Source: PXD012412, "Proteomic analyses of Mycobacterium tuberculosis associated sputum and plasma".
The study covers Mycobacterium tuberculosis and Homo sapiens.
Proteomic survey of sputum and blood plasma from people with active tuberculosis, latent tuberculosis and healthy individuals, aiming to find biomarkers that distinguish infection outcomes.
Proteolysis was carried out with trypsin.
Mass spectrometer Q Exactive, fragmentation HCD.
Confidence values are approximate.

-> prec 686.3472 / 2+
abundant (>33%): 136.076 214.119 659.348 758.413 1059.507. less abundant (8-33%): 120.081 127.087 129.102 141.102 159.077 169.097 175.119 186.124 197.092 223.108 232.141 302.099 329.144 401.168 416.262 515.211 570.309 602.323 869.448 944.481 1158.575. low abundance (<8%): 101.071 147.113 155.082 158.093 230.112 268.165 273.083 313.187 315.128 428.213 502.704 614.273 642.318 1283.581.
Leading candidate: VNVDE[+57.0215]VGGEALGR
Posterior probability: 90%
PTMs: carbamidomethylation on E5
Elemental formula: C56H94N18O22
Precursor mass error: +0.6 ppm
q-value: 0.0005
Source protein: Hemoglobin subunit beta (HBB, P68871)
Residues: 19-31
Protein's organism: Homo sapiens
Measured neutral mass: 1370.680 Da
Stretches of unproven order: V1-N2, G8-E9, A10-L11
Fragment ions: 659.348 y7+ | 214.119 b2+ | 758.413 y8+ | 1059.507 y10+ | 1158.575 y11+ | 944.481 y9+ | 175.119 y1+ | 302.099 internal DE[+57.0215] | 186.124 a2+ | 416.262 y4+ | 401.168 internal VDE[+57.0215] | 197.092 b2-NH3+ | 232.141 y2+ | 602.323 y6+ | 515.211 internal NVDE[+57.0215] | 329.144 internal NVD | 313.187 b3+ | 158.093 y1-NH3+ | 315.128 internal GGEA | 428.213 b4+ | 614.273 b5+ | 642.318 y7-NH3+